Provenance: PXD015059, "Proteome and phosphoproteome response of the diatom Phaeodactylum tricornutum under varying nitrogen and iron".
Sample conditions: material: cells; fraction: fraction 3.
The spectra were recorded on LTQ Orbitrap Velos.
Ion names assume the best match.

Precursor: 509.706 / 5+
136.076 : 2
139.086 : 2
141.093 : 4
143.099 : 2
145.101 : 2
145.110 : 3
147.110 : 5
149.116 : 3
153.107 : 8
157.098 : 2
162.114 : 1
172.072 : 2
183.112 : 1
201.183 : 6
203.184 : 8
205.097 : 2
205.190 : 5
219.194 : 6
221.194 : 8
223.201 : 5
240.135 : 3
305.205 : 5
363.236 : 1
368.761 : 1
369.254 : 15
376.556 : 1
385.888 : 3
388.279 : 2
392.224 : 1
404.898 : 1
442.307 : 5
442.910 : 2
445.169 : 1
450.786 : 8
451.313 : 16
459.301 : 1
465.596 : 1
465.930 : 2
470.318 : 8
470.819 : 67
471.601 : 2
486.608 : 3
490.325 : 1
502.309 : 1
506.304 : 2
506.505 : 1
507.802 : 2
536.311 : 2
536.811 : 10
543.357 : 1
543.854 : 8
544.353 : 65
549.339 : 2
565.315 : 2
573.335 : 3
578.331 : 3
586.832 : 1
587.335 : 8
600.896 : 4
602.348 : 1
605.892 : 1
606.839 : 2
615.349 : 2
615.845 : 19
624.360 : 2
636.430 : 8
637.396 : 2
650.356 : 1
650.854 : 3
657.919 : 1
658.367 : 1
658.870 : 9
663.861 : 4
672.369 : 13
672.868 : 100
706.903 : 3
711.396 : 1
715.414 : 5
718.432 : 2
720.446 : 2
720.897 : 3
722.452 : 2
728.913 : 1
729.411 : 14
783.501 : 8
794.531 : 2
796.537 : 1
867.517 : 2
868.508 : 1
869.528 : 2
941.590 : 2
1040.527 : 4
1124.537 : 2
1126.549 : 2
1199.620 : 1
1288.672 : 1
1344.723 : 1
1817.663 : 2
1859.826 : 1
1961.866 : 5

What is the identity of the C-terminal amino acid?
Lysine, K.

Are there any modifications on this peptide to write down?
Yes. To report: an iTRAQ 8-plex tag on the N-terminus, an iTRAQ 8-plex tag on K1, an iTRAQ 8-plex tag on K11 and an iTRAQ 8-plex tag on K12.

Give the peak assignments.
451.31 y1+ | 442.31 y2++ | 470.82 y3++ | 544.35 y4++ | 363.24 y4+++ | 600.90 y5++ | 657.92 y6++ | 369.25 b1++ | 450.79 b2++ | 536.81 b4++ | 587.34 b5++ | 615.85 b6++ | 1344.72 b7+ | 672.87 b7++ | 729.41 b8++ | 578.33 b5-H2O++ | 606.84 b6-H2O++ | 663.86 b7-H2O++ | 720.90 b8-NH3++ | 506.30 parent-NH3^5 | 172.07 GN internal | 205.10 FG internal | 490.33 GK[iTRAQ8plex] internal | 637.40 FGK[iTRAQ8plex] internal | 136.08 immonium Y | 305.21 whole tag | 506.51 parent-NH3^5 13C

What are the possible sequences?
[iTRAQ8plex]-K[iTRAQ8plex]YDGTGNIFGK[iTRAQ8plex]K[iTRAQ8plex] 0.99

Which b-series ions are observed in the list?
b1, b2, b4, b5, b6, b7 and b8.

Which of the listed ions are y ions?
y1, y2, y3, y4, y5 and y6.

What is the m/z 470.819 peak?
For m/z 470.819, the assignment is y3++: the last 3 residues (GKK), charge 2+.